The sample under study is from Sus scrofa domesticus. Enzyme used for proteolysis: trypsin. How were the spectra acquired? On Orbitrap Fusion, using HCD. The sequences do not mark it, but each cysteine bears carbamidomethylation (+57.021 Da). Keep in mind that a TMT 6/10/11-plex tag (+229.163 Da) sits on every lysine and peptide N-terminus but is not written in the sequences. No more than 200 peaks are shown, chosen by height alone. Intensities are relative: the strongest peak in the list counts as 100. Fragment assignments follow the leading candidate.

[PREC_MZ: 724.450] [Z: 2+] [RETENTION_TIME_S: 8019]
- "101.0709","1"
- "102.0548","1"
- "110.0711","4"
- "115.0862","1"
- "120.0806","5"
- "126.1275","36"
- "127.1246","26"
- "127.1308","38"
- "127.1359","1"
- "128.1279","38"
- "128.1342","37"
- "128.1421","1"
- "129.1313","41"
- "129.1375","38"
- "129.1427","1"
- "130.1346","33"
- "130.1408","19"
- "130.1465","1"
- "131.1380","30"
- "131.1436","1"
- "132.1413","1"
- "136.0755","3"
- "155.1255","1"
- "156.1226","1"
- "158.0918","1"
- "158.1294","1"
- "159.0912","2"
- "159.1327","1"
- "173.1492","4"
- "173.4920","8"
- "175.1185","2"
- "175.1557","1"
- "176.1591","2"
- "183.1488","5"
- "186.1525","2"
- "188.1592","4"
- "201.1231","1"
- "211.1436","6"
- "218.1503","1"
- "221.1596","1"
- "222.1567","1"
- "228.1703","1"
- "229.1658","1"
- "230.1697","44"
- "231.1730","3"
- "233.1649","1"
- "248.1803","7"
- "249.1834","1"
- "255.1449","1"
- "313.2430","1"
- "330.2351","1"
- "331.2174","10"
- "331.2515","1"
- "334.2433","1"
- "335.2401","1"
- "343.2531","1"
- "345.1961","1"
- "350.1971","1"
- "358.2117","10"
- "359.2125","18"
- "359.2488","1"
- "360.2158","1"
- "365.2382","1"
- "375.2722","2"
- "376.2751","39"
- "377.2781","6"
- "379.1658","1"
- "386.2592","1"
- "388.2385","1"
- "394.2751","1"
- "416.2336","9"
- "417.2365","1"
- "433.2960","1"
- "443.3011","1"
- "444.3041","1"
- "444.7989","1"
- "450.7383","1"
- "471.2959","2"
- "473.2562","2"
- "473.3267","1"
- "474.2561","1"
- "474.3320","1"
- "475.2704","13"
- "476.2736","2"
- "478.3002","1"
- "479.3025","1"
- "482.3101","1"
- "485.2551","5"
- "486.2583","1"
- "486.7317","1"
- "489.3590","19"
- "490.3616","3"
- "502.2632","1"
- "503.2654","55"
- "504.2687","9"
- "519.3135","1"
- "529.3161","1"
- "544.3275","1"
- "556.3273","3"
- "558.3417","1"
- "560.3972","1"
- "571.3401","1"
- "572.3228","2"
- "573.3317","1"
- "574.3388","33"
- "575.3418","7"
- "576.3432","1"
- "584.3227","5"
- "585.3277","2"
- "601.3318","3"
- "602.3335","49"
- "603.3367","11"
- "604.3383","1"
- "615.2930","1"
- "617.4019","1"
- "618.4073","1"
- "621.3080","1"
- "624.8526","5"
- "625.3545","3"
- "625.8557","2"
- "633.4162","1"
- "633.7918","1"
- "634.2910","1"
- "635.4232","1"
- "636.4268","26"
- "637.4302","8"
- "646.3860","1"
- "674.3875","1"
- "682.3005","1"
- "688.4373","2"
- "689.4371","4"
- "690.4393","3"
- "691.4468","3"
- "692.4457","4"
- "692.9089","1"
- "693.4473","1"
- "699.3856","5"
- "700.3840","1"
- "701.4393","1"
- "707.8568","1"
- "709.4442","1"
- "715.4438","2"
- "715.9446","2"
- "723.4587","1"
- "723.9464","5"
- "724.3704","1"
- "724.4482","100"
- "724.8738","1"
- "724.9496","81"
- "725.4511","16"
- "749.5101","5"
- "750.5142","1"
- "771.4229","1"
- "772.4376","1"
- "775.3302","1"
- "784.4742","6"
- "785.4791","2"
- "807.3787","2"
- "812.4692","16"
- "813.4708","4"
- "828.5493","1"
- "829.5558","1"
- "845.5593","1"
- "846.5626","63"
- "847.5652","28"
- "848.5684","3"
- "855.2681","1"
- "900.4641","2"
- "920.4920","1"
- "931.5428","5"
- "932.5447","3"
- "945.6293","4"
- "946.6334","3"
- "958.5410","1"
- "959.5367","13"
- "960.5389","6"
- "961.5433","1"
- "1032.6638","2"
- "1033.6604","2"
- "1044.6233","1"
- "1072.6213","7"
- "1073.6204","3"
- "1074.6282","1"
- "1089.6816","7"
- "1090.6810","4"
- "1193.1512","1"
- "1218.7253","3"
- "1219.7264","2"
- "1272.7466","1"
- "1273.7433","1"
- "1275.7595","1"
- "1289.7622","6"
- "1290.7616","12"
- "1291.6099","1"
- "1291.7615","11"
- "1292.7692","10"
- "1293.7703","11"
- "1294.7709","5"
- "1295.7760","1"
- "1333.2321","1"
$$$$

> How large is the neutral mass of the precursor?
1446.885 Da, from (m/z − 1.00728) × 2.

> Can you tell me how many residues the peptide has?
9 amino acid residues.

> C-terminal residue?
Lysine (K).

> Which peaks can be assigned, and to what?
y1: 376.28
y2: 489.36
y3: 636.43
y4: 749.51
y5: 846.56
y6: 945.63
y7: 1032.66
y8: 1089.68
b1: 359.21
b2: 416.23
b3: 503.27
b4: 602.33
b5: 699.39
b6: 812.47
b7: 959.54
b8: 1072.62
y1-17: 359.25
b3-18: 485.26
b4-18: 584.32
a1: 331.22
a2: 388.24
a3: 475.27
a4: 574.34
a6: 784.47
a7: 931.54
a8: 1044.62
p-18^2+: 715.44
p^2+: 724.45
int(PI-28): 183.15
int(PI): 211.14
int(PIF): 358.21
int(PIFI): 471.30
Imm-E: 102.05
Imm-F: 120.08
whole tag: 230.17
reporter ion: 126.13
reporter ion: 127.12
reporter ion: 127.13
reporter ion: 127.14
reporter ion: 128.13
reporter ion: 128.13
reporter ion: 128.14
reporter ion: 129.13
reporter ion: 129.14
reporter ion: 129.14
reporter ion: 130.13
reporter ion: 130.14
reporter ion: 130.15
reporter ion: 131.14
reporter ion: 131.14
reporter ion M+1: 132.14
whole tag M+1: 231.17
b1 M+1: 360.22
y1 M+1: 377.28
b2 M+1: 417.24
a3 M+1: 476.27
b3-18 M+1: 486.26
y2 M+1: 490.36
b3 M+1: 504.27
a4 M+1: 575.34
a4 M+2: 576.34
b4-18 M+1: 585.33
b4 M+1: 603.34
b4 M+2: 604.34
y3 M+1: 637.43
b5 M+1: 700.38
p-18^2+ M+1: 715.94
p^2+ M+1: 724.95
p^2+ M+2: 725.45
y4 M+1: 750.51
a6 M+1: 785.48
b6 M+1: 813.47
y5 M+1: 847.57
y5 M+2: 848.57
a7 M+1: 932.54
y6 M+1: 946.63
b7 M+1: 960.54
b7 M+2: 961.54
y7 M+1: 1033.66
b8 M+1: 1073.62
b8 M+2: 1074.63
y8 M+1: 1090.68

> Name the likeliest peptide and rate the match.
EGSVPIFIK (99%)

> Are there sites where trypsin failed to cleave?
None.

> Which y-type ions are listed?
y1, y2, y3, y4, y5, y6, y7 and y8.